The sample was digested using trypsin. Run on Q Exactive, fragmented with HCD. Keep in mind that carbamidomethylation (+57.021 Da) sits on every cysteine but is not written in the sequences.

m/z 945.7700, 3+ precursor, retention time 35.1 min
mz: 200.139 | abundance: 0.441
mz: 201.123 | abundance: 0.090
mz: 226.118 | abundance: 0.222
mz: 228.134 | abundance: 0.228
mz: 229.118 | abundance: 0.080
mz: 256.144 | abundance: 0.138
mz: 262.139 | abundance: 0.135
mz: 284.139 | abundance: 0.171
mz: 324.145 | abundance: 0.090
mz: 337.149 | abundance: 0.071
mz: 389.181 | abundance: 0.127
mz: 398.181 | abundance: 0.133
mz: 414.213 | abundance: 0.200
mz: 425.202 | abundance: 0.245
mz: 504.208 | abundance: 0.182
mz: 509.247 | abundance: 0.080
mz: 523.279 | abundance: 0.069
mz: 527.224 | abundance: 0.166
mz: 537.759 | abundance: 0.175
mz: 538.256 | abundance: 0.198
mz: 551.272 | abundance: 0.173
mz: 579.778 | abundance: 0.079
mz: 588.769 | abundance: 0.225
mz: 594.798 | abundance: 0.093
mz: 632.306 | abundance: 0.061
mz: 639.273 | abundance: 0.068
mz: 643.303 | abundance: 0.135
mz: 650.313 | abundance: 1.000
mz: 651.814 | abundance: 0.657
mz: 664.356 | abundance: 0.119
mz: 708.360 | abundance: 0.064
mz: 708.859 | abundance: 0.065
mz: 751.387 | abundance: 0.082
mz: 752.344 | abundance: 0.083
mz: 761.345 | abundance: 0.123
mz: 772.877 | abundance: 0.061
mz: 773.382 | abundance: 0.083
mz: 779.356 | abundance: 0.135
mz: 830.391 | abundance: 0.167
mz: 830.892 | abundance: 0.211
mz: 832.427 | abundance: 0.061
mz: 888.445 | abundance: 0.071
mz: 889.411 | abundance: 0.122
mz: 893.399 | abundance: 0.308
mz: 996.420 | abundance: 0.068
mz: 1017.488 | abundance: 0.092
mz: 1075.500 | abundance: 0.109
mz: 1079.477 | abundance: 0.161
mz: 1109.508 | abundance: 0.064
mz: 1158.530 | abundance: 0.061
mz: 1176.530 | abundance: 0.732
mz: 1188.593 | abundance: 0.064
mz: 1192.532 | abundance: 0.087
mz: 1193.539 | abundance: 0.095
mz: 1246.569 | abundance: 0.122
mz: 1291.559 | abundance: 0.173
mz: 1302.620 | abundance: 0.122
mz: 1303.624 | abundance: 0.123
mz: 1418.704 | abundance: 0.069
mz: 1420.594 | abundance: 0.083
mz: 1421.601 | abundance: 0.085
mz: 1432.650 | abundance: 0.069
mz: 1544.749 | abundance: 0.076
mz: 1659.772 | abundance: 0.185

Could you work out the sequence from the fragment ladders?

The neutral mass calculated from the precursor m/z 945.7700 and charge 3+ is 2834.288 Da.

y ions in order from the C-terminus, measured from water plus a proton (19.018):
y2 262.139: +243.121 = tentatively D + K, or R + S, order unknown
y3 425.202: +163.063 = Y
y5 650.313: +225.111 = tentatively P + Q, order unknown
y6 779.356: +129.043 = E
y7 893.399: +114.043 = N
y8 1079.477: +186.078 = W
y9 1176.530: +97.053 = P
y10 1291.559: +115.029 = D
y11 1420.594: +129.035 = E
Gap between the last y ion and the whole peptide (MH+): 1414.70 = an unassigned stretch

For the b series, read from the N-terminus and start from a proton (1.007):
b2 228.134: +227.127 = tentatively A + R, or L/I + N, or Q + V, order unknown
b3 414.213: +186.079 = W
b4 551.272: +137.059 = H
b5 664.356: +113.084 = L/I
b6 751.387: +87.031 = S
b7 888.445: +137.058 = H
b8 1017.488: +129.043 = E
b? 1302.620: +285.132 = tentatively E + R, or V + W, order unknown
b? 1544.749: +242.129 = tentatively E + L/I, or K + N, order unknown
b? 1659.772: +115.023 = D

Across the two ladders, b 1302.620 to the complement of y 1420.594: 113.09 = L/I

From these steps alone: {227.127}WHLSHE{285.132}LEDPWNE{225.111}Y{243.121}. L stands for leucine or isoleucine, which have the same mass.

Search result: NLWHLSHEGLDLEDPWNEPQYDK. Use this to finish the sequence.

- NL: calculated 227.127, observed 227.127
- GLD: calculated 285.132, observed 285.132
- PQ: calculated 225.111, observed 225.111
- DK: calculated 243.122, observed 243.121
Calculated mass 2834.294 Da; observed 2834.288 Da.

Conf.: 0.99
Assigned peaks: 650.313 -> y5, 1176.530 -> y9, 651.814 -> b11 2+, 200.139 -> a2, 893.399 -> y7, 425.202 -> y3, 228.134 -> b2, 588.769 -> y9 2+, 226.118 -> internal PQ, 830.892 -> b14 2+ 13C, 414.213 -> b3, 538.256 -> b9 2+ 13C, 1659.772 -> b14, 504.208 -> internal PQYD, 537.759 -> b9 2+, 551.272 -> b4, 1291.559 -> y10, 284.139 -> internal PW, 830.391 -> b14 2+, 527.224 -> internal PWNE, 1079.477 -> y8, 256.144 -> internal PW-CO, 779.356 -> y6, 262.139 -> y2, 643.303 -> b11-NH3 2+, 398.181 -> internal PWN, 389.181 -> internal PQY, 1303.624 -> b11 13C, 761.345 -> y6-H2O, 1302.620 -> b11, 664.356 -> b5, 1017.488 -> b8, 324.145 -> internal WH, 201.123 -> internal LS, 1421.601 -> y11 13C, 773.382 -> b13 2+ 13C, 1420.594 -> y11, 751.387 -> b6, 229.118 -> internal LD, 509.247 -> b8 2+, 1544.749 -> b13, 888.445 -> b7, 523.279 -> a4, 708.859 -> b12 2+ 13C, 708.360 -> b12 2+, 772.877 -> b13 2+, 1158.530 -> y9-H2O, 632.306 -> y5-H2O